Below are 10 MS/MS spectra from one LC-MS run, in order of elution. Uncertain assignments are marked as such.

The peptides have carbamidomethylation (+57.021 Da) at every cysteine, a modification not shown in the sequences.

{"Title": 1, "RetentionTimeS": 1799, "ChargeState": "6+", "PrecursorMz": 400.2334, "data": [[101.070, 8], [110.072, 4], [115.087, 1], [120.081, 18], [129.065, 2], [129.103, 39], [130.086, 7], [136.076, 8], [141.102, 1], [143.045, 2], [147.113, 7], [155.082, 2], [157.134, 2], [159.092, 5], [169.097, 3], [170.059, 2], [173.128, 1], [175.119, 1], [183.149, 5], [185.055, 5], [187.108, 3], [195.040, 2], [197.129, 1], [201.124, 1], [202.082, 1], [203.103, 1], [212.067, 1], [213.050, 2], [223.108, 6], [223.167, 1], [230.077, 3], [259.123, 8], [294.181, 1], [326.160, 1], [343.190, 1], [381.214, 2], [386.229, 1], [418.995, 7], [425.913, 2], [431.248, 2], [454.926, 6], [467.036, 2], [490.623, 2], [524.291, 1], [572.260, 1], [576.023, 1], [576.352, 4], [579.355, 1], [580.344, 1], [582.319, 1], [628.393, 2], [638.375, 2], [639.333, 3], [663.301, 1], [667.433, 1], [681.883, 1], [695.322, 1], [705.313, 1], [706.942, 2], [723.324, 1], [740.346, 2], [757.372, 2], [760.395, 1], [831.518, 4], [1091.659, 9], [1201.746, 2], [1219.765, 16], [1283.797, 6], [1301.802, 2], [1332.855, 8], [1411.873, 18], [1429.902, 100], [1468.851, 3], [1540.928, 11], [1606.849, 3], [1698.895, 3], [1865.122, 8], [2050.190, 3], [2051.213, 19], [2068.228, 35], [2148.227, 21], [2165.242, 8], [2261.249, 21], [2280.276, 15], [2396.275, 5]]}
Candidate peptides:
1. VDNWRPAQPLKNRKIKASFK (prob. 99%)
Theoretical neutral mass: 2395.3601 Da; Cleavages seen: 10 of 19; Residues whose order the peaks leave open: V1-N3, W4-R5, P6-Q8, N12-I15, K16-A17
Labelled peaks: 1429.902 is y(12), 129.103 is y(1)-H2O, 2068.228 is y(17), 2051.213 is y(17)-NH3, 120.081 is F immonium, 1219.765 is y(10), 2280.276 is y(19)-NH3, 1540.928 is y(13)-NH3, 1091.659 is y(9), 101.070 is Q immonium, 1865.122 is y(16)-NH3, 1332.855 is y(11), 2165.242 is y(18)-NH3, 147.113 is y(1), 130.086 is y(1)-NH3, 159.092 is W immonium, 169.097 is internal-PA, 230.077 is internal-DN, 187.108 is a(2), 381.214 is y(3), 1201.746 is y(10)-H2O, 706.942 is y(12)-NH3(2+), 580.344 is y(5), 141.102 is internal-PA-CO, 576.023 is y(15)(3+), 343.190 is internal-WR, 294.181 is y(2), 572.260 is internal-DNWR, 202.082 is internal-DN-CO

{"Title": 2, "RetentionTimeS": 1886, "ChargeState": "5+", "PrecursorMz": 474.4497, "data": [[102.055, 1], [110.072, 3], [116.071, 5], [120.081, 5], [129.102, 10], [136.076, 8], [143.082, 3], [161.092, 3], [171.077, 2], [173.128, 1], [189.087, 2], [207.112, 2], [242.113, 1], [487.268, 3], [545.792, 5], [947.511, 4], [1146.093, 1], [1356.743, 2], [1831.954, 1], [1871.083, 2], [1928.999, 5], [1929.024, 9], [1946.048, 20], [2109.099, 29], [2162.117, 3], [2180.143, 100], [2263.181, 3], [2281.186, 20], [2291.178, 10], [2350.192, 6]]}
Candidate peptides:
1. STAYPGRGAQVRLSSGRASFGSR (prob. 60%)
Labelled peaks: 2180.143 is y(21), 2109.099 is y(20), 2281.186 is y(22), 1946.048 is y(19), 1929.024 is y(19)-NH3, 136.076 is Y immonium, 120.081 is F immonium, 2162.117 is y(21)-H2O, 161.092 is a(2), 2263.181 is y(22)-H2O, 189.087 is b(2), 171.077 is b(2)-H2O, 1831.954 is y(18)-NH3, 242.113 is b(3)-H2O

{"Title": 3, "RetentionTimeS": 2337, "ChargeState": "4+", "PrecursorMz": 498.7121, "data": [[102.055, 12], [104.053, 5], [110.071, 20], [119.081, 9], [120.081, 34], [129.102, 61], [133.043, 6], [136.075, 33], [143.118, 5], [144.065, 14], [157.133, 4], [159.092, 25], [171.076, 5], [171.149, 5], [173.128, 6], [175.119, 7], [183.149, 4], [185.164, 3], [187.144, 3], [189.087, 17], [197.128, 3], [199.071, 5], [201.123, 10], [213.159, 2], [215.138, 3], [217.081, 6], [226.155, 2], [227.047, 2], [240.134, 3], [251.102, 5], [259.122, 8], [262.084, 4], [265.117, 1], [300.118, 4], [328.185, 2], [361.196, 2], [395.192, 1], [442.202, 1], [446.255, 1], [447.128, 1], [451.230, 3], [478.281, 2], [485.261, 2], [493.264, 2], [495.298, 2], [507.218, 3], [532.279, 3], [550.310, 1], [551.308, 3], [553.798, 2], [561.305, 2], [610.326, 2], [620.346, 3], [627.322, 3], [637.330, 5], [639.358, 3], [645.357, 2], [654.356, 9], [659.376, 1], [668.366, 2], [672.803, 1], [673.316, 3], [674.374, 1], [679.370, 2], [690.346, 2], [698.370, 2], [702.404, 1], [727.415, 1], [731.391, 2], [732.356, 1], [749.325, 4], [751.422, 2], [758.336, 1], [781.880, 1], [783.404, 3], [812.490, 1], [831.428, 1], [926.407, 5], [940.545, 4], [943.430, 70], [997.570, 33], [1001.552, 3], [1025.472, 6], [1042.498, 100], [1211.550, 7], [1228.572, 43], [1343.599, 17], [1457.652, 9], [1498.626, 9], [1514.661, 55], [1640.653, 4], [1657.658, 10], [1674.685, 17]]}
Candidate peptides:
1. DTTCGNDWVCEHRWR (prob. 99%)
Theoretical neutral mass: 1990.8163 Da; Cleavages seen: 12 of 14; Residues whose order the peaks leave open: D1-T2, H12-R13
Labelled peaks: 1042.498 is y(7), 943.430 is y(6), 1514.661 is y(11), 1228.572 is y(8), 159.092 is W immonium, 110.071 is H immonium, 189.087 is a(2), 1343.599 is y(9), 1674.685 is y(12), 102.055 is E immonium, 1657.658 is y(12)-NH3, 654.356 is y(4), 1457.652 is y(10), 175.119 is y(1), 1211.550 is y(8)-NH3, 217.081 is b(2), 1025.472 is y(7)-NH3, 133.043 is C(cam) immonium, 199.071 is b(2)-H2O, 926.407 is y(6)-NH3, 637.330 is y(4)-NH3, 262.084 is internal-TC, 749.325 is y(11)-NH3(2+), 300.118 is b(3)-H2O, 783.404 is y(5), 361.196 is y(2), 447.128 is internal-CGND

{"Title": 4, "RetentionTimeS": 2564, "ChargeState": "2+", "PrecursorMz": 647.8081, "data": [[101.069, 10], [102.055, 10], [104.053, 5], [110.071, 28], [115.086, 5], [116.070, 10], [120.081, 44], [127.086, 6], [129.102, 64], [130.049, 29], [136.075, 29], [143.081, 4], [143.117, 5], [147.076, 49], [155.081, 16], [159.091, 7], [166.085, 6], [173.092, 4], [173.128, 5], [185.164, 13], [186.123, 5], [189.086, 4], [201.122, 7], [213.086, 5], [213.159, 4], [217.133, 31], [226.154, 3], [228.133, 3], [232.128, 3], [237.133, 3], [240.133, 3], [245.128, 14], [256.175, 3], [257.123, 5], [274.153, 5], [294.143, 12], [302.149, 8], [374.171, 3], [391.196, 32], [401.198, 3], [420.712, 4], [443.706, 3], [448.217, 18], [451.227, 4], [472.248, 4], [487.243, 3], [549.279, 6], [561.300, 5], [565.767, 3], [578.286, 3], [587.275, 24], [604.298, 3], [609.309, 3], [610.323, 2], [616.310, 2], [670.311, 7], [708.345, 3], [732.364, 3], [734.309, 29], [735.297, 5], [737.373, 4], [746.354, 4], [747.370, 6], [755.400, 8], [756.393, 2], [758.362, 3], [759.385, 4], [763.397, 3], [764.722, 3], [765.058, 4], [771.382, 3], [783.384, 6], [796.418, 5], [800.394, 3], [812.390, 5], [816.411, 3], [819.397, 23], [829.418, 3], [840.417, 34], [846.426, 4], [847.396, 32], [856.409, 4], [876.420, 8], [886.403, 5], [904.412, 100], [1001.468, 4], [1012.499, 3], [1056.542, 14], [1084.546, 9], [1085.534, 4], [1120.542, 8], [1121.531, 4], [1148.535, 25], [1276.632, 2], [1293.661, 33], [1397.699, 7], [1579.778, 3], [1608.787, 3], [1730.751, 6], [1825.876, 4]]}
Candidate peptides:
1. RVSEDM[+15.9949]LGPFQ (prob. 99%)
Theoretical neutral mass: 1293.6023 Da; Cleavages seen: 8 of 10; Residues whose order the peaks leave open: R1-V2, S3-E4
Labelled peaks: 904.412 is b(8), 147.076 is y(1), 120.081 is F immonium, 840.417 is b(8)-CH4SO, 847.396 is b(7), 391.196 is y(3), 217.133 is internal-PF-CO, 734.309 is b(6), 130.049 is y(1)-NH3, 1148.535 is b(10), 587.275 is b(5), 819.397 is a(7), 448.217 is y(4), 155.081 is internal-GP, 245.128 is internal-PF, 294.143 is y(2), 102.055 is E immonium, 101.069 is Q immonium, 1120.542 is a(10), 302.149 is internal-GPF, 876.420 is a(8), 670.311 is b(6)-CH4SO, 127.086 is internal-GP-CO, 886.403 is b(8)-H2O, 104.053 is M immonium, 561.300 is y(5), 1001.468 is b(9), 472.248 is b(4), 443.706 is b(8)-H2O(2+), 374.171 is y(3)-NH3, 256.175 is b(2), 565.767 is b(10)-H2O(2+)

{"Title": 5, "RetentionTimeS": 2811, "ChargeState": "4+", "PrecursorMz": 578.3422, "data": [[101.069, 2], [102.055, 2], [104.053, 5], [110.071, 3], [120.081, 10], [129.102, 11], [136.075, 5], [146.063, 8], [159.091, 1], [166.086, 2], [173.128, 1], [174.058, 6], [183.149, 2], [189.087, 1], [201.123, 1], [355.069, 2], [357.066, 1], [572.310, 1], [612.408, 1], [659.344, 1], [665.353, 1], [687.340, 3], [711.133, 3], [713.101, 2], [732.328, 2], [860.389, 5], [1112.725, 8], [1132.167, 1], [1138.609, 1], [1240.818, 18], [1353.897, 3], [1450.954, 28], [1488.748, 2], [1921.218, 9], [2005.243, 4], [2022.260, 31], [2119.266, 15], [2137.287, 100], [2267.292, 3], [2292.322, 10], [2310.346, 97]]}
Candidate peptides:
1. [+42.0106]-MDTSRVQPIKLARVTKVLGR (prob. 90%)
Theoretical neutral mass: 2309.3366 Da; Cleavages seen: 8 of 19; Residues whose order the peaks leave open: S4-V6, L11-R20
Labelled peaks: 2137.287 is y(19), 2310.346 is precursor, 2022.260 is y(18), 1450.954 is y(13), 1240.818 is y(11), 2119.266 is y(19)-H2O, 1921.218 is y(17), 146.063 is a(1), 1112.725 is y(10), 174.058 is b(1), 860.389 is b(7), 104.053 is M immonium, 2005.243 is y(18)-NH3, 1353.897 is y(12), 713.101 is y(19)(3+), 732.328 is b(6), 201.123 is internal-VT, 173.128 is internal-VT-CO, 189.087 is internal-TS

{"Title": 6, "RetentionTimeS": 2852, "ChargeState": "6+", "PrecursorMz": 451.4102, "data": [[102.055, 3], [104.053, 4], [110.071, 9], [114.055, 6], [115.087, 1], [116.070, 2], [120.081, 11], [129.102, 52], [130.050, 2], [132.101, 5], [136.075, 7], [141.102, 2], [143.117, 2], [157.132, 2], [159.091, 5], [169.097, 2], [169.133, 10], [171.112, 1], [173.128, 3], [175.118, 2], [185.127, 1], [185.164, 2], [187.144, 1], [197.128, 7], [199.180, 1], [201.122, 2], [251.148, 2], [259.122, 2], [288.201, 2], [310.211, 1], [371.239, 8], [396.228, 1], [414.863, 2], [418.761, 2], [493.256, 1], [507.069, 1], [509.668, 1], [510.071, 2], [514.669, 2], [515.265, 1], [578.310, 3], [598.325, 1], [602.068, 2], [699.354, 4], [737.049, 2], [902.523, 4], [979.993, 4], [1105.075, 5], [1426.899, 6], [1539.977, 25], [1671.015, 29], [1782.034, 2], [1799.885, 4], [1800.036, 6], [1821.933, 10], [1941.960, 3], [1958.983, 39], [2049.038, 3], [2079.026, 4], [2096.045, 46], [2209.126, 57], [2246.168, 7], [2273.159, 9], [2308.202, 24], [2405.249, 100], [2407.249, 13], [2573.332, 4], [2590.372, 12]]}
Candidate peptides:
1. [+42.0106]-AGKPVLHHFNARGRMECIRWLL (prob. 90%)
Theoretical neutral mass: 2702.4162 Da; Cleavages seen: 9 of 21; Residues whose order the peaks leave open: G2-K3, F9-R19, W20-L21
Labelled peaks: 2405.249 is y(19), 2209.126 is y(17), 2096.045 is y(16), 1958.983 is y(15), 2308.202 is y(18), 2590.372 is y(21), 120.081 is F immonium, 169.133 is internal-PV-CO, 1821.933 is y(14), 110.071 is H immonium, 2273.159 is b(19), 197.128 is internal-PV, 114.055 is b(1), 132.101 is y(1), 159.091 is W immonium, 1105.075 is y(17)(2+), 2079.026 is y(16)-NH3, 2573.332 is y(21)-NH3, 979.993 is y(15)(2+), 699.354 is y(16)(3+), 104.053 is M immonium, 1941.960 is y(15)-NH3, 102.055 is E immonium, 251.148 is internal-LH, 737.049 is y(17)(3+), 310.211 is internal-PVL

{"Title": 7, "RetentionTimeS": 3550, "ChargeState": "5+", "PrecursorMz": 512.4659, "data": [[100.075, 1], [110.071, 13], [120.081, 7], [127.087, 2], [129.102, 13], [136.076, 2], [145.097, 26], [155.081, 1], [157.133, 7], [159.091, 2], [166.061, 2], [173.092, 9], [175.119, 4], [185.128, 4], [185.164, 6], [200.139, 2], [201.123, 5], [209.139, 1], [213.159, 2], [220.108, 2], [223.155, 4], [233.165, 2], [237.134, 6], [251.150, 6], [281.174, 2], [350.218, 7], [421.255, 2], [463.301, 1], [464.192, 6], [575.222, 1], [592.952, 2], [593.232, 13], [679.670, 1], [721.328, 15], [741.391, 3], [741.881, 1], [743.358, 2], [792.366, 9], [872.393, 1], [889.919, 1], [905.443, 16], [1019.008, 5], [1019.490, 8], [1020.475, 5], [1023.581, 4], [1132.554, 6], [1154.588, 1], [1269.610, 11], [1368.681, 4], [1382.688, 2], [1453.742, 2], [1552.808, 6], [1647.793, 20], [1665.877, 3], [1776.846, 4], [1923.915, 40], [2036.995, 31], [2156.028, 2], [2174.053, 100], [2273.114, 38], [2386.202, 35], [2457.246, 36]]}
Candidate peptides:
1. TAIVHLFEWRWVDIAKECER (prob. 99%)
Theoretical neutral mass: 2557.2900 Da; Cleavages seen: 15 of 19; Residues whose order the peaks leave open: W9-V12, C18-E19
Labelled peaks: 2174.053 is y(16), 1923.915 is y(14), 2273.114 is y(17), 2457.246 is y(19), 2386.202 is y(18), 2036.995 is y(15), 145.097 is a(2), 1647.793 is y(12), 905.443 is y(7), 721.328 is y(5), 593.232 is y(4), 110.071 is H immonium, 792.366 is y(6), 173.092 is b(2), 157.133 is internal-AI-CO, 120.081 is F immonium, 350.218 is internal-IVH, 251.150 is internal-HL, 185.164 is internal-IV-CO, 237.134 is internal-VH, 464.192 is y(3), 1019.008 is y(15)(2+), 1020.475 is y(8), 1776.846 is y(13), 223.155 is internal-HL-CO, 185.128 is internal-AI, 175.119 is y(1), 2156.028 is y(16)-H2O, 159.091 is W immonium, 213.159 is internal-IV, 421.255 is internal-AIVH, 592.952 is y(13)(3+), 200.139 is internal-AK, 209.139 is internal-VH-CO, 679.670 is y(15)(3+), 463.301 is internal-IVHL, 155.081 is b(2)-H2O, 575.222 is y(4)-H2O

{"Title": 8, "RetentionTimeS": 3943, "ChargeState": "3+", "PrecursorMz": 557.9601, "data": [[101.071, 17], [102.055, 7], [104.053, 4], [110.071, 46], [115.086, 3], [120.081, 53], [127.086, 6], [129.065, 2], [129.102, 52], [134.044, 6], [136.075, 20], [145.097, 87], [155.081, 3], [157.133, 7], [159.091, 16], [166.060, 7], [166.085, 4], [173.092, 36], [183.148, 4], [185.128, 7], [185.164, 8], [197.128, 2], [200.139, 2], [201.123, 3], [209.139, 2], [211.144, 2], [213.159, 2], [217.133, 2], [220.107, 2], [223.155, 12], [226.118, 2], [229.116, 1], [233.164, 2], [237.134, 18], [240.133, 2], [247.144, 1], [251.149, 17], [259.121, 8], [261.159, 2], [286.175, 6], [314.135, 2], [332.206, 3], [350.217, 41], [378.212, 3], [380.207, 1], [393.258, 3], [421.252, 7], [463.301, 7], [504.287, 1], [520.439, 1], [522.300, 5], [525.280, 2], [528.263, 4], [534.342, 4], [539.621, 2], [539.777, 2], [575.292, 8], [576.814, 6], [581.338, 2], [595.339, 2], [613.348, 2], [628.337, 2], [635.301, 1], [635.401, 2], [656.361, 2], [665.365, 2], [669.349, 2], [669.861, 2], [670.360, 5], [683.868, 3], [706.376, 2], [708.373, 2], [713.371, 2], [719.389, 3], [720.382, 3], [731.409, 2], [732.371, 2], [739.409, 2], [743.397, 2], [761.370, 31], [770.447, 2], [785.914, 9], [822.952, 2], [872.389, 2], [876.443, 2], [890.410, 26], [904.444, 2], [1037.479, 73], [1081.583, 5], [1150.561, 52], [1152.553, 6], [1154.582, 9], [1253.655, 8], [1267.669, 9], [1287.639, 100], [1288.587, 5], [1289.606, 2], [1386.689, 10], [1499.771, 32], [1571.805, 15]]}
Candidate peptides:
1. TAIVHLFEWRWVD (prob. 99%)
Theoretical neutral mass: 1670.8569 Da; Cleavages seen: 10 of 12; Residues whose order the peaks leave open: V4-H5, R10-W11
Labelled peaks: 145.097 is a(2), 1037.479 is y(7), 120.081 is F immonium, 1150.561 is y(8), 110.071 is H immonium, 350.217 is internal-IVH, 173.092 is b(2), 1499.771 is y(11), 761.370 is y(5), 890.410 is y(6), 237.134 is internal-VH, 251.149 is internal-HL, 159.091 is W immonium, 223.155 is internal-HL-CO, 1386.689 is y(10), 785.914 is y(12)(2+), 185.164 is internal-IV-CO, 575.292 is y(4), 157.133 is internal-AI-CO, 102.055 is E immonium, 463.301 is internal-IVHL, 421.252 is internal-AIVH, 185.128 is internal-AI, 286.175 is b(3), 134.044 is y(1), 522.300 is b(5), 155.081 is b(2)-H2O, 720.382 is b(11)(2+), 213.159 is internal-IV, 233.164 is internal-LF-CO, 628.337 is internal-WRWV, 209.139 is internal-VH-CO, 261.159 is internal-LF, 635.301 is y(9)-H2O(2+), 504.287 is b(5)-H2O

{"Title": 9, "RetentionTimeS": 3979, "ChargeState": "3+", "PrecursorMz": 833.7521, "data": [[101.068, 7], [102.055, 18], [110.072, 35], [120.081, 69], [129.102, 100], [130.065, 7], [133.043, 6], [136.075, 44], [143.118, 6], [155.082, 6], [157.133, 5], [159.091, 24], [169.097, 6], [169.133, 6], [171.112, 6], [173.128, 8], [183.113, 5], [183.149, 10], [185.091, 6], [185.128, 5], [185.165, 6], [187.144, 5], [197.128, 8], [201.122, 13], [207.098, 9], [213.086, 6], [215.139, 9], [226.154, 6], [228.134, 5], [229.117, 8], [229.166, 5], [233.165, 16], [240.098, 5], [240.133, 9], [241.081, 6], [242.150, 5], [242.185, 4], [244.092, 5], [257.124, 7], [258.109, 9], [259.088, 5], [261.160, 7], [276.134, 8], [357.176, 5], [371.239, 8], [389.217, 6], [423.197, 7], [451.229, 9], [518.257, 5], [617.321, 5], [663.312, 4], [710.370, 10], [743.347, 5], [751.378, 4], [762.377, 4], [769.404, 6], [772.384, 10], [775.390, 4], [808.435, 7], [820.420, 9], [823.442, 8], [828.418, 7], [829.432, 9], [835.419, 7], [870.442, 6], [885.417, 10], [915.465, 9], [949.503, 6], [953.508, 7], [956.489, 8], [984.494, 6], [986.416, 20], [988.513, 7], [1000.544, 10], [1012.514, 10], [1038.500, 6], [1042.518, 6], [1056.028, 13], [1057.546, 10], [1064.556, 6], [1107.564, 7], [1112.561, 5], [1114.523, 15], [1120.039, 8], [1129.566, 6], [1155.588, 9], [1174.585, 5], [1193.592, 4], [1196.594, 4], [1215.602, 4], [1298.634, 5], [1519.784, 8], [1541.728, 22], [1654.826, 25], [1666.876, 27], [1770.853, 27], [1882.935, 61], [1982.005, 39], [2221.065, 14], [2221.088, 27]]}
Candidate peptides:
1. IFQEVIDLGGEAIKGSEYFGNGR (prob. 99%)
Theoretical neutral mass: 2498.2442 Da; Cleavages seen: 13 of 22; Residues whose order the peaks leave open: G9-E11, A12-I13, G15-S16, Y18-R23
Labelled peaks: 120.081 is F immonium, 1882.935 is y(18), 136.075 is Y immonium, 1982.005 is y(19), 2221.088 is y(21)-H2O, 1654.826 is y(16), 1541.728 is y(15), 986.416 is y(9), 102.055 is E immonium, 233.165 is a(2), 1114.523 is y(10), 1056.028 is y(20)(2+), 885.417 is y(17)(2+), 829.432 is b(16)(2+), 258.109 is internal-GEA, 1120.039 is y(21)(2+), 261.160 is b(2), 828.418 is b(7)-NH3, 389.217 is b(3), 518.257 is b(4), 240.098 is internal-GEA-H2O, 244.092 is internal-GGE, 228.134 is internal-LGG, 357.176 is y(6)(2+), 1298.634 is y(12), 617.321 is b(5), 1193.592 is y(22)(2+), 762.377 is y(15)-H2O(2+)

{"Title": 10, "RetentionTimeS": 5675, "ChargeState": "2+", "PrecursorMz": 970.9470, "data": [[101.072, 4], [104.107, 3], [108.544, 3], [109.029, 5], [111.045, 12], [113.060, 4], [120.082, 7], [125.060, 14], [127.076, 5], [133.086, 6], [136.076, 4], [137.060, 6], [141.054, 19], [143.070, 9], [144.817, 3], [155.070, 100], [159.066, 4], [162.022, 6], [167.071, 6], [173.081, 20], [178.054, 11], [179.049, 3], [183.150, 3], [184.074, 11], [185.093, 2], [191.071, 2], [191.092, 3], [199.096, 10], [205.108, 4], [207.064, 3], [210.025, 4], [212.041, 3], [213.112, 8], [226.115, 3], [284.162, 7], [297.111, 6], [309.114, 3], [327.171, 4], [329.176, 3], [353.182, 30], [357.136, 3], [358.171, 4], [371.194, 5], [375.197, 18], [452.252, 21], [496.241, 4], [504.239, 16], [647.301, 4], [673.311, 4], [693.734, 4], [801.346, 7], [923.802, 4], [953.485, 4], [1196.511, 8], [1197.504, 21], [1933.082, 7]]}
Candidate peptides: unknown

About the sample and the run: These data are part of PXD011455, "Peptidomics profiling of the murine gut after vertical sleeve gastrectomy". The sample originates from Mus musculus. The study asks whether raised plasma GLP-1 and PYY after bariatric surgery come from changes in gut hormone production. Peptides were profiled in stomach, intestinal regions and pancreas of mice after vertical sleeve gastrectomy or sham surgery. Sample details: extract: 80% acetonitrile supernatant, HLB solid phase extraction, reduced and alkylated peptides. A protease was not used on the sample before the peptides were measured. Instrument for these spectra: Q Exactive.